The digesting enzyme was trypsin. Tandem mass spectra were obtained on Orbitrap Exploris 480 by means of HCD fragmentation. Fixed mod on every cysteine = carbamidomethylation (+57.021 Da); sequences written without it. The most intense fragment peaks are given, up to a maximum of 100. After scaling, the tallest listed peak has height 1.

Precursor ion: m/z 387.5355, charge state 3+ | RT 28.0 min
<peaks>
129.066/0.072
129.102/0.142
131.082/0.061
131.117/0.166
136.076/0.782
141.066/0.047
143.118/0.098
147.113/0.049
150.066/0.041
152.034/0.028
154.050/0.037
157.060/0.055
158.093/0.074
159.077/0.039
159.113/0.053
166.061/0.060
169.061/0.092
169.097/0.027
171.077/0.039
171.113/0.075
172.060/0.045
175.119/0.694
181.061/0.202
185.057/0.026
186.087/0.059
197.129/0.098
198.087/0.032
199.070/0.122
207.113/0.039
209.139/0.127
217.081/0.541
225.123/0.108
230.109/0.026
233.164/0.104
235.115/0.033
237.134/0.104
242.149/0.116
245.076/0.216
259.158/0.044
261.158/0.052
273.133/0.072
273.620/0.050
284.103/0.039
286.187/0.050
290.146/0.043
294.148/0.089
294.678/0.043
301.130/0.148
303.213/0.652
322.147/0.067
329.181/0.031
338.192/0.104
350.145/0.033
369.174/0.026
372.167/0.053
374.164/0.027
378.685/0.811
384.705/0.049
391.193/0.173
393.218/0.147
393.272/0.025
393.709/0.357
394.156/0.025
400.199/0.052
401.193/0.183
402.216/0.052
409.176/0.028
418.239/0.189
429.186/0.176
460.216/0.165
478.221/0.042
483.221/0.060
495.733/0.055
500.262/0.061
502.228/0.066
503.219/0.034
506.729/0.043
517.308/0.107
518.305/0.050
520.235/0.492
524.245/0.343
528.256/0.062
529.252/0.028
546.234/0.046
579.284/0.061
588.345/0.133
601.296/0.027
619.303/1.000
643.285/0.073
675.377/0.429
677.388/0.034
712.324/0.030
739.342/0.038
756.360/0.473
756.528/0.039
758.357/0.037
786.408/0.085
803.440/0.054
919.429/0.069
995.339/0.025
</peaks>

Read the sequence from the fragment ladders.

Precursor: m/z 387.5355; charge: 3+; neutral mass: 1159.585 Da.

y series, C-terminal residue first, counted from water plus a proton (19.018):
y1 175.119: +156.101 = R
y2 303.213: +128.094 = K
y3 418.239: +115.026 = D
y4 517.308: +99.069 = V
y5 588.345: +71.037 = A
y6 675.377: +87.032 = S
y7 803.440: +128.063 = Q
MH+ minus the last y ion: 357.15 = a gap of unknown composition

That gives [357.15 Da]QSAVDKR; these steps do not settle the rest.

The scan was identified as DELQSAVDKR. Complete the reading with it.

357.15: DEL, 357.154 by calculation
The peptide's calculated mass is 1159.583 Da.

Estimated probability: 99%
What each peak is: 175.119 [y1], 303.213 [y2], 217.081 [a2], 675.377 [y6], 393.709 [y7-NH3^2+], 245.076 [b2], 418.239 [y3], 393.218 [y7-H2O^2+], 588.345 [y5], 517.308 [y4], 338.192 [y6^2+], 786.408 [y7-NH3], 158.093 [y1-NH3], 803.440 [y7], 286.187 [y2-NH3], 259.158 [y4^2+], 294.678 [y5^2+], 329.181 [LQS internal]